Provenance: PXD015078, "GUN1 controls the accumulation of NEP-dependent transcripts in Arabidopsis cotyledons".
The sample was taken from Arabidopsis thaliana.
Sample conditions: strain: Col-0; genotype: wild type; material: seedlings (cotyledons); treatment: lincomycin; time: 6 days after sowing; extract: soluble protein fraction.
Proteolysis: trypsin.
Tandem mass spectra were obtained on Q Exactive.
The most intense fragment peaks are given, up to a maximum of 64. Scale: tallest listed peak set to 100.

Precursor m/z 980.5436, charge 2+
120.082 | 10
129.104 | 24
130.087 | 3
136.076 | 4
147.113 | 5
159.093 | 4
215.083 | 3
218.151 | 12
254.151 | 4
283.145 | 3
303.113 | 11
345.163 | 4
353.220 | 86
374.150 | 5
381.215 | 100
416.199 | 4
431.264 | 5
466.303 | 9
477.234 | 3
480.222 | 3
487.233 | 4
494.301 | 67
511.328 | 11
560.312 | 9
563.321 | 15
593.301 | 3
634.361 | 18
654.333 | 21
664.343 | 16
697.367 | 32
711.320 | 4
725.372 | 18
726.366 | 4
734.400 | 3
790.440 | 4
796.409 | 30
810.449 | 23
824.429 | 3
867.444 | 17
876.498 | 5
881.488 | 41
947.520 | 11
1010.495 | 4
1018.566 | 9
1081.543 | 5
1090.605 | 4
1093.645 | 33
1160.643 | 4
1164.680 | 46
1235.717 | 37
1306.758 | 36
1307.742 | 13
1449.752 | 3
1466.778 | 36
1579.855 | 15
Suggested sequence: (-17.03)-QIGVLC(+57.02)AAALVALHENVAK, near certain, 99%
Modifications: cyclisation to pyroglutamate on the N-terminus and carbamidomethylation on C6; Calculated monoisotopic mass: 1959.0612 Da; Mass error: +5.9 ppm; Share of listed intensity explained: 82%; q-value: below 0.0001; Protein: Probable low-specificity L-threonine aldolase 2 (THA2, Q9FPH3); Species: Arabidopsis thaliana; Order not fixed by the main ion series: Q1-V4, L10-V11, N16-V17
Explained peaks: 147.113 = y_1 | 218.151 = y_2 | 431.264 = y_4 | 560.312 = y_5 | 697.367 = y_6 | 810.449 = y_7 | 881.488 = y_8 | 1093.645 = y_10 | 1164.680 = y_11 | 1235.717 = y_12 | 1306.758 = y_13 | 1466.778 = y_14 | 1579.855 = y_15 | 790.440 = y_15++ | 381.215 = b_4 | 494.301 = b_5 | 654.333 = b_6 | 725.372 = b_7 | 796.409 = b_8 | 867.444 = b_9 | 129.104 = y_1-H2O | 130.087 = y_1-NH3 | 1449.752 = y_14-NH3 | 254.151 = a_3 | 353.220 = a_4 | 466.303 = a_5 | 303.113 = internal C(+57.02)AA | 345.163 = internal LC(+57.02)A | 374.150 = internal C(+57.02)AAA | 416.199 = internal LC(+57.02)AA | 480.222 = internal HENV